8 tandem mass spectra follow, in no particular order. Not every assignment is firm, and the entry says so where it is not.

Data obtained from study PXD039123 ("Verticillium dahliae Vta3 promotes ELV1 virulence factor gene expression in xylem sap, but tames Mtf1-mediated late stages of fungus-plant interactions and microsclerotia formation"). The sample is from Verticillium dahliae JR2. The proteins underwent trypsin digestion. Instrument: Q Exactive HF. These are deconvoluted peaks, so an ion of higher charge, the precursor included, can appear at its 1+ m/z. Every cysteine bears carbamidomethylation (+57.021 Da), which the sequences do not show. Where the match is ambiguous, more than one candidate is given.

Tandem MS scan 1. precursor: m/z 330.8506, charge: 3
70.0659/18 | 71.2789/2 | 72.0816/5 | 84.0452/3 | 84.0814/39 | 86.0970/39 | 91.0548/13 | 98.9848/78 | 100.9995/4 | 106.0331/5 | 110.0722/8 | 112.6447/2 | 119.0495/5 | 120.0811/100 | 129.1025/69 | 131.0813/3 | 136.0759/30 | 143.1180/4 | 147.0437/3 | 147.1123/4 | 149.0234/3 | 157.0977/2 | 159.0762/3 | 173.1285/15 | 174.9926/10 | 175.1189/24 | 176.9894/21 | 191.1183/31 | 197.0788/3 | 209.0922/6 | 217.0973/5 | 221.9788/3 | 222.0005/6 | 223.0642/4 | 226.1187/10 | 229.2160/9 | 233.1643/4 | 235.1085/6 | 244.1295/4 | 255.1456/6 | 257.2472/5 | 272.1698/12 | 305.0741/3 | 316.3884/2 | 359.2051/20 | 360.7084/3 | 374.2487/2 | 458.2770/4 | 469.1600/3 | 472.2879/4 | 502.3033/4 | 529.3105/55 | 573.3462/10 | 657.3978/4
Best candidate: AFDKGLSPR (0.95)
Formula: C44H71N13O13
Intensity explained: 48%
Cleavages seen: 6 of 8
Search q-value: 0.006
Species: Verticillium dahliae
Measured neutral mass: 989.530 Da
Peak labels: immonium P (70.0659) | immonium K-NH3 (84.0814) | immonium L/I (86.0970) | immonium F (120.0811) | y1 (175.1189) | a2 (191.1183) | DK internal (244.1295) | y2-NH3 (255.1456) | y2 (272.1698) | y3 (359.2051) | y4 (472.2879) | y5 (529.3105) | y6 (657.3978)

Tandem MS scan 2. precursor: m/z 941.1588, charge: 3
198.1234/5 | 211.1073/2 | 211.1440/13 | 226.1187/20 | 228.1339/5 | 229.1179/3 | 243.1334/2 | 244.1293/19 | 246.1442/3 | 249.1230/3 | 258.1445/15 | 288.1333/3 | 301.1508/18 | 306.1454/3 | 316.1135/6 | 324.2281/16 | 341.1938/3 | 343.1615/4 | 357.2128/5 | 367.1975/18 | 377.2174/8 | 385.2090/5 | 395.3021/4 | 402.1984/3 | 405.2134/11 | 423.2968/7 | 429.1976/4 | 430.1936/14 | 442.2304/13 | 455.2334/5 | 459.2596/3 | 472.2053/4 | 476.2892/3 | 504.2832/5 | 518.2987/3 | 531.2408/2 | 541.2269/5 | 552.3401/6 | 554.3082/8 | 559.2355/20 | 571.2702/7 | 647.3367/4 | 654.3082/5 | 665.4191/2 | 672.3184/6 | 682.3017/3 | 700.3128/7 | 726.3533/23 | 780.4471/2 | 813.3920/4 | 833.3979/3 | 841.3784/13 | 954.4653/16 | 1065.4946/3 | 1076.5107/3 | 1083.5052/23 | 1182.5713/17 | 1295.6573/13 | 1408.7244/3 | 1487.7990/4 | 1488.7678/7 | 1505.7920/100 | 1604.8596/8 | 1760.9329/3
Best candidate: unassigned
Measured neutral mass: 2820.455 Da

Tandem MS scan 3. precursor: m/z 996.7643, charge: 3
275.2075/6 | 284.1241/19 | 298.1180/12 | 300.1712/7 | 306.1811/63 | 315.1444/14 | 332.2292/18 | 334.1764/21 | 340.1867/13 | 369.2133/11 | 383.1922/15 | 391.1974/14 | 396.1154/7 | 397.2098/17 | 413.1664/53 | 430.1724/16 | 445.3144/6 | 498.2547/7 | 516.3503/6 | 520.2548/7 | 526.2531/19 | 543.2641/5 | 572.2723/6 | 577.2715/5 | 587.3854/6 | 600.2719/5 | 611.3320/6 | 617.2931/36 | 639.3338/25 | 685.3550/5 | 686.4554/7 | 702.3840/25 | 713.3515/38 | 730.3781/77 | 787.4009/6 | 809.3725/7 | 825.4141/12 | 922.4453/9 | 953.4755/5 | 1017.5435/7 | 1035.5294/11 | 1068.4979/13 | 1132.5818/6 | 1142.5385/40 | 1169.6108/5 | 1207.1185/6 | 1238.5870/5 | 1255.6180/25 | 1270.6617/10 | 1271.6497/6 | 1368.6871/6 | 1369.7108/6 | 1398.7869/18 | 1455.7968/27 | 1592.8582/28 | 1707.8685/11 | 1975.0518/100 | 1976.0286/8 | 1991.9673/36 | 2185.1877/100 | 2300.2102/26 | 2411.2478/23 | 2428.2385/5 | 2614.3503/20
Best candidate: no confident match
Measured neutral mass: 2987.271 Da

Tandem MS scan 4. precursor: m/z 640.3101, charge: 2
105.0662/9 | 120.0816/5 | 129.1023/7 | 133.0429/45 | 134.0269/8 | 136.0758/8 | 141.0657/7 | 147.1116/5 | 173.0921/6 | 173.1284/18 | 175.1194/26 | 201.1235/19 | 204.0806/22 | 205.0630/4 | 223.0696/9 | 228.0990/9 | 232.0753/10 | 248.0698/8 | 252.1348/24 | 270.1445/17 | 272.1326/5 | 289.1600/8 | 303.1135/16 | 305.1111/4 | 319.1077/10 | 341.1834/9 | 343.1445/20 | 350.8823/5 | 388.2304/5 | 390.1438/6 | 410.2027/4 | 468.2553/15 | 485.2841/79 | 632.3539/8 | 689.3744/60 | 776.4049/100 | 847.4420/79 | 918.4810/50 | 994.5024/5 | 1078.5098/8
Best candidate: no peptide assigned
Measured neutral mass: 1278.606 Da

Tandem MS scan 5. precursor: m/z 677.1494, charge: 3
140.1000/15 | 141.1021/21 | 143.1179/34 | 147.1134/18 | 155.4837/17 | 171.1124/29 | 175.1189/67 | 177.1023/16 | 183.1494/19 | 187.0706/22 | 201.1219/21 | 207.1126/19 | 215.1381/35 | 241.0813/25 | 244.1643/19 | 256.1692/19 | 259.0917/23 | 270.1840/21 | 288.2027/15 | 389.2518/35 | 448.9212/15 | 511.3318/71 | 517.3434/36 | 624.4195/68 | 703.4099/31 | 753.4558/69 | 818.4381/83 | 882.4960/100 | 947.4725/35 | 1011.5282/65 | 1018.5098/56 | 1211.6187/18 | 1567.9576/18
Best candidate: no confident match
Measured neutral mass: 2028.426 Da

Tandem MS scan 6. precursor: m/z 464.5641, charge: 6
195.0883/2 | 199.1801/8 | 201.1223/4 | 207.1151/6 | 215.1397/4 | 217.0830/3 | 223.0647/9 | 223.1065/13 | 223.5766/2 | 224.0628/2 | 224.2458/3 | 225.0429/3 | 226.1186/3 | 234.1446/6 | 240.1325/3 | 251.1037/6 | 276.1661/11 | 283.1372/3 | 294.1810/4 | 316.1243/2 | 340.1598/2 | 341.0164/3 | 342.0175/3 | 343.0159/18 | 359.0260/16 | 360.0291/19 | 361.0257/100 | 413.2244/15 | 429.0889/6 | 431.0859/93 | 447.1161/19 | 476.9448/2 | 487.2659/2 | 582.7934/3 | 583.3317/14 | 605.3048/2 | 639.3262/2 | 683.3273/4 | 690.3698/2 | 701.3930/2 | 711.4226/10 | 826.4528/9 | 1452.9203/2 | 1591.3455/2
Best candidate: unknown
Measured neutral mass: 2781.341 Da

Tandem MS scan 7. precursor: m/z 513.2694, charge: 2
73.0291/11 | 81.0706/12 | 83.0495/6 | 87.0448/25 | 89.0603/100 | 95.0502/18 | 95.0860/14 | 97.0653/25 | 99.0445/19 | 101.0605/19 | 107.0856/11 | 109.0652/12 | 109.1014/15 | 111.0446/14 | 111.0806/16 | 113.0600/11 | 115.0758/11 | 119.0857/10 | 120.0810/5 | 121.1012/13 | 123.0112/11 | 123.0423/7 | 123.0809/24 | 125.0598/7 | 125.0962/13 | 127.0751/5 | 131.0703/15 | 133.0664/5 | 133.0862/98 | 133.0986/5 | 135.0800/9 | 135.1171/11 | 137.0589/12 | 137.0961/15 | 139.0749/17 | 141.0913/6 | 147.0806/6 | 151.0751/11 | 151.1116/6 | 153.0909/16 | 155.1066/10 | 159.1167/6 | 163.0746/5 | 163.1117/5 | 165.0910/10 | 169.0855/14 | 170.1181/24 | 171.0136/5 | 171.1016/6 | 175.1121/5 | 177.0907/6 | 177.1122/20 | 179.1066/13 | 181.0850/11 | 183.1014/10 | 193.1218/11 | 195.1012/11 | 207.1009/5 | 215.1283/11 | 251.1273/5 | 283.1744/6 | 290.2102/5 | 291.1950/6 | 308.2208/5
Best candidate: unknown
Measured neutral mass: 1024.524 Da

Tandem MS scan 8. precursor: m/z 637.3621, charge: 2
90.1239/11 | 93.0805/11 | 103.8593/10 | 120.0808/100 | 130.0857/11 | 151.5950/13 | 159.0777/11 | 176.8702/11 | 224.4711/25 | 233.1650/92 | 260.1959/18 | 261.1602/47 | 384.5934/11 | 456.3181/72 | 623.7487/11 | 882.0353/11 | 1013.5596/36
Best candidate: FLTGEQAAPVLK (0.75)
Measured neutral mass: 1272.710 Da
Peak labels: immonium F (120.0808) | y1-NH3 (130.0857) | TG internal (159.0777) | a2 (233.1650) | y2 (260.1959) | b2 (261.1602) | y4 (456.3181) | y10 (1013.5596)